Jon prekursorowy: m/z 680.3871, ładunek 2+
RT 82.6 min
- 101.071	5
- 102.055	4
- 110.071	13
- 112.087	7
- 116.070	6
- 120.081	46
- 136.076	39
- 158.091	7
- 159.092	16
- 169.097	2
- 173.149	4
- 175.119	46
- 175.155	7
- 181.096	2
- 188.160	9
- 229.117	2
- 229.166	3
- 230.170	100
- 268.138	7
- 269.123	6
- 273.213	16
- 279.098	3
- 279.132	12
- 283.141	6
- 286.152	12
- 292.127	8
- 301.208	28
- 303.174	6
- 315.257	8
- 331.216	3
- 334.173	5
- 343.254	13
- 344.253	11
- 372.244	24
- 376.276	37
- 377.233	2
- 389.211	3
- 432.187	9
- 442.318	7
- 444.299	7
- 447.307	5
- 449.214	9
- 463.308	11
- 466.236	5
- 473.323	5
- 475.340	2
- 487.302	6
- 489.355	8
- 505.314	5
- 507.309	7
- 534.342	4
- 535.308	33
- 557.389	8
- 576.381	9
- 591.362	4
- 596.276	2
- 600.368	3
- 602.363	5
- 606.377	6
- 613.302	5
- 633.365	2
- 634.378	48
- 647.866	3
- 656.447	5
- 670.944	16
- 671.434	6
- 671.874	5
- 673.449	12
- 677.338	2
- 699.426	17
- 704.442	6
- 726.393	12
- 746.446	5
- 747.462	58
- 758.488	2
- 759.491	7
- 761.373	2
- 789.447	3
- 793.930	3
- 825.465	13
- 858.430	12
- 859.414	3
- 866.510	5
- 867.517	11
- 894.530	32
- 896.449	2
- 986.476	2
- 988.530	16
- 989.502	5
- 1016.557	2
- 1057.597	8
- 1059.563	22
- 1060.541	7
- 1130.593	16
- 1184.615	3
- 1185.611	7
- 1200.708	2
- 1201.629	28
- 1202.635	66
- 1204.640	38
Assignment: (+229.16)-AAYVLFYQR
Confidence in the match: 0.99
Modified residues: a TMT 6/10/11-plex tag on the N-terminus
Monoisotopic mass: 1358.7550 Da
Precursor mass error: +3.4 ppm
Explained intensity: 52%
Neutral mass: 1358.760 Da
Interpreted peaks: 101.071 immonium Q, 112.087 immonium R-NH3, 120.081 immonium F, 136.076 immonium Y, 158.091 y1-NH3, 175.119 y1, 230.170 whole tag, 273.213 a1, 286.152 y2-NH3, 292.127 YQ internal, 301.208 b1, 303.174 y2, 344.253 a2, 372.244 b2, 449.214 y3-NH3, 466.236 y3, 507.309 a3, 535.308 b3, 634.378 b4, 671.874 precursor-NH3^2+, 726.393 y5, 747.462 b5, 825.465 y6, 894.530 b6, 988.530 y7, 1057.597 b7, 1059.563 y8

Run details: The sample was prepared from Mus musculus. Recorded for this sample: material: bone marrow myeloid progenitor cells (Lineage- Sca1- Kit+); genotypes mixed: control (Elp3 floxed) and Elp3-deficient (Elp3 floxed vav-iCre), 3 each. The proteins had been digested by trypsin. Tandem mass spectra were obtained on Q Exactive.